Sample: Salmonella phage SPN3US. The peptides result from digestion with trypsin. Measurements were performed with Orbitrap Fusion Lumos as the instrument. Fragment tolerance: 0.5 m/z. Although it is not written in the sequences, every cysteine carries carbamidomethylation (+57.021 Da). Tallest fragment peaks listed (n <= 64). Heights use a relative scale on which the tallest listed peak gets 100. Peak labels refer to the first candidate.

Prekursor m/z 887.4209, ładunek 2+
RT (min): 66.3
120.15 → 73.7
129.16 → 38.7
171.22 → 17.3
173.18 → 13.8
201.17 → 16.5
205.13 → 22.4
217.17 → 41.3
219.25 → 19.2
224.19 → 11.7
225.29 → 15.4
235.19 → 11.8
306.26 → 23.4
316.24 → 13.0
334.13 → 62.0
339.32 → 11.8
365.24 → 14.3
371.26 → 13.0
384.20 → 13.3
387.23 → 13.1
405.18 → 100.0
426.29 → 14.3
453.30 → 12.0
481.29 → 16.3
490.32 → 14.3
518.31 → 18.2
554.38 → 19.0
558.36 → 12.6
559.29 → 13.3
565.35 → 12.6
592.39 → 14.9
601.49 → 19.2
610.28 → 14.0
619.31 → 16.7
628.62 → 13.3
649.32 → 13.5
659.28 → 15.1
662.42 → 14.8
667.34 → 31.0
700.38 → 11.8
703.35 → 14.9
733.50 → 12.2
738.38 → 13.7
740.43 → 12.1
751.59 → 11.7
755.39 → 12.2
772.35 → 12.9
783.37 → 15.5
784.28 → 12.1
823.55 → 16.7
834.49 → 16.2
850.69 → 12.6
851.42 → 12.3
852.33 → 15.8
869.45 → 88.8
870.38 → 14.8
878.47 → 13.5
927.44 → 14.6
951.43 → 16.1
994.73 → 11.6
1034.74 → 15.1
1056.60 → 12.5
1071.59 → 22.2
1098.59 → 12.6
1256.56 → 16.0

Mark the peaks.
205.13	y2
703.35	y7
927.44	y9
1056.60	y10
1256.56	y12
334.13	b3
518.31	b5
619.31	b6
1071.59	b10
772.35	y8-H2O
700.38	b7-H2O
490.32	a5
306.26	y3 or a3
387.23	y4-H2O or b4-H2O
405.18	y4 or b4
878.47	p-H2O 2+
120.15	imm F

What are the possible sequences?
{"ADFAITVEHSPSNVTDA": 0.99}

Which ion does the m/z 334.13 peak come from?
It is b3 at m/z 334.13: the first 3 residues (ADF), charge 1+.